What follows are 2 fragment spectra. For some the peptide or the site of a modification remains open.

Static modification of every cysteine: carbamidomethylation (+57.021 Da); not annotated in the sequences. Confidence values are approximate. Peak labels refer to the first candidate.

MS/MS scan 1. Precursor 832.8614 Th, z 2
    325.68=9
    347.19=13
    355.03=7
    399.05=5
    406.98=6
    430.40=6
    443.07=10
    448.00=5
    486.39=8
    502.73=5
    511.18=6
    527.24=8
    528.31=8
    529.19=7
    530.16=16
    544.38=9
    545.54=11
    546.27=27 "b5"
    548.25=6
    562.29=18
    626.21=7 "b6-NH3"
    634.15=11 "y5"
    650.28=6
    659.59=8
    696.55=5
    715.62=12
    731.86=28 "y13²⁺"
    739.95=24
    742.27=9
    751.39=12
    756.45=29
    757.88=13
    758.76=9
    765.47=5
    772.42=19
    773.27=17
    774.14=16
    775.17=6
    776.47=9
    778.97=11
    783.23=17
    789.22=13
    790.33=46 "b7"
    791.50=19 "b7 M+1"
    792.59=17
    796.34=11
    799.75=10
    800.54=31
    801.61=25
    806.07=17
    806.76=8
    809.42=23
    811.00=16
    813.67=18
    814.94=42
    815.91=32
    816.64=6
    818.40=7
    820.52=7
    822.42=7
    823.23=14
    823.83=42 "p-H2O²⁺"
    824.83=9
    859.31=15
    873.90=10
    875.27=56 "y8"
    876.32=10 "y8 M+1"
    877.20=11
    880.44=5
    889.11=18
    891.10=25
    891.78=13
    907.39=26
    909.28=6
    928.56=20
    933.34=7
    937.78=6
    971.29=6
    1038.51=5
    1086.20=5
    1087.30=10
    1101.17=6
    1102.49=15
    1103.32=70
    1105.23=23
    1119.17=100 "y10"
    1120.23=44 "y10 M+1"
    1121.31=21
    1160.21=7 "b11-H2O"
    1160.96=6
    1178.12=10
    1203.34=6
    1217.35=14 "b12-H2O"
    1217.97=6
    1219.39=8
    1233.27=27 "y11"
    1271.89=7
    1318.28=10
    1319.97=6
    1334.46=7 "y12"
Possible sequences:
  MAQTNPM(+15.99)PGSM(+15.99)GPWK | 80%
  M(+15.99)AQTNPMPGSM(+15.99)GPWK | 10%

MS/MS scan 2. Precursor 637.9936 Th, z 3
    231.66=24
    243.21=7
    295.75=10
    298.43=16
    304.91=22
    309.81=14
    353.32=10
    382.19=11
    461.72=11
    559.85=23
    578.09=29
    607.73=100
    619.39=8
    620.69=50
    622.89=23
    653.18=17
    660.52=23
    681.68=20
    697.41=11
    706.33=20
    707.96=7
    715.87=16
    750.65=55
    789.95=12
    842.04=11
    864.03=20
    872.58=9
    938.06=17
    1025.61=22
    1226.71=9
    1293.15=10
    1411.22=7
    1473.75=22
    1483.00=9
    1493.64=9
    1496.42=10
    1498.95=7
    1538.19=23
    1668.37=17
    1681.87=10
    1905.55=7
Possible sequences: none found

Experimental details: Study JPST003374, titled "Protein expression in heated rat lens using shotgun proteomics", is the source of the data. The study asks how slightly raised temperature affects lens proteins, as a possible factor in nuclear cataract. Rat lenses were cultured at a normal temperature (35.0 °C) or a slightly warmer one (37.5 °C) and compared by label-free shotgun proteomics with spectral counting and Gene Ontology analysis. The sample: material: lens. Digestion of the proteins employed trypsin. Acquired on LTQ Orbitrap with CID. Fragment m/z values are accurate only to about 0.5.